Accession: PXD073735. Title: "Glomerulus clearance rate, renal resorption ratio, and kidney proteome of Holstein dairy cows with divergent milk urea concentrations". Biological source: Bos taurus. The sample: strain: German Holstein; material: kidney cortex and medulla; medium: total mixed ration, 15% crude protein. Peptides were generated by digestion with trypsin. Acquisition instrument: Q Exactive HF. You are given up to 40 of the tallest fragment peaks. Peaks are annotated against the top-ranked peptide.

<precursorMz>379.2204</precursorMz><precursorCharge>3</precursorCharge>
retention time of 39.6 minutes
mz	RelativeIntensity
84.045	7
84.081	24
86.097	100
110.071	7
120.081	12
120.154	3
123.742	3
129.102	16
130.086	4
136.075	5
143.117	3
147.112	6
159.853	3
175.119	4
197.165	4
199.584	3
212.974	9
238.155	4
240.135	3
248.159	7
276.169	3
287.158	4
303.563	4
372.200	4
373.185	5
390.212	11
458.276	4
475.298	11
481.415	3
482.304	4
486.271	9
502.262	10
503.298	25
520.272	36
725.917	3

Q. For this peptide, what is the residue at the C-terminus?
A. K = lysine.

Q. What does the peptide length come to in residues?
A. Residues: 10.

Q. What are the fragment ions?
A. imm(L/I) at 86.097 | y5 at 520.272 | b4 at 503.298 | imm(K-NH3) at 84.081 | y1-H2O at 129.102 | imm(F) at 120.081 | b3 at 390.212 | a4 at 475.298 | y5-H2O at 502.262 | b4-NH3 at 486.271 | y2 at 248.159 | y1 at 147.112 | b3-NH3 at 373.185 | b3-H2O at 372.200 | y1-NH3 at 130.086 | b2 at 276.169

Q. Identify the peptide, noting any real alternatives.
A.
- KFNILGTNTK | very high, 99%

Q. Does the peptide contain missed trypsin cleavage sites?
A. The sequence shows 1: after K1.

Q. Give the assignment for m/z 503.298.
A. You are looking at b4 at m/z 503.298, which corresponds to the first 4 residues (KFNI), charge 1+.

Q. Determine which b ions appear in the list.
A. b2, b3 and b4.